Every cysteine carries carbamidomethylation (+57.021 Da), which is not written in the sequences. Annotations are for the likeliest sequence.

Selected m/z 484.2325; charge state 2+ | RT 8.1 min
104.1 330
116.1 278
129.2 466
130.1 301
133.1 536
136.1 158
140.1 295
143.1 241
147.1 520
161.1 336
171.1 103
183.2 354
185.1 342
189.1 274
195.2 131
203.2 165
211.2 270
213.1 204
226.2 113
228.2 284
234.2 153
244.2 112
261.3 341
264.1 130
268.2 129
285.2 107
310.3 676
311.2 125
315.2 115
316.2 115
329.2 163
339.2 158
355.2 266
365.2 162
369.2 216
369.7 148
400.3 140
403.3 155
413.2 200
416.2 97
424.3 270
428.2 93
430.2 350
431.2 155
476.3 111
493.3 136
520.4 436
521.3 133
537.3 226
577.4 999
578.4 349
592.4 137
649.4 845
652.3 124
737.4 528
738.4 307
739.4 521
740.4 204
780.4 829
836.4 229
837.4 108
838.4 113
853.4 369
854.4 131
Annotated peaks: [(147.1, "y1"), (310.3, "y2"), (520.4, "y4"), (577.4, "y5"), (737.4, "y6"), (838.4, "y7"), (129.2, "y1-H2O"), (213.1, "b2-H2O"), (430.2, "b4-H2O"), (203.2, "a2"), (136.1, "imm(Y)"), (521.3, "y4+i"), (578.4, "y5+i"), (738.4, "y6+i")]
Shortlist:
  ETCGPLYK (99%)
Calculated monoisotopic mass: 966.4481 Da
Precursor mass error: +2.5 ppm
Share of listed intensity explained: 32%
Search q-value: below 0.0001
Protein match: Probable translation initiation factor IF-2 (infB, A9A2Z7)
Organism: Nitrosopumilus maritimus

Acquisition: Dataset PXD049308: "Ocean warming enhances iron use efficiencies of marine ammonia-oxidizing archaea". This one is from Nitrosopumilus maritimus SCM1. Sample conditions: strain: SCM1; material: whole cells; medium: trace metal clean medium with 1 mM ammonia. Digestion protease: trypsin. Instrument | Orbitrap Fusion. Expect fragment mass errors of up to 0.5 m/z.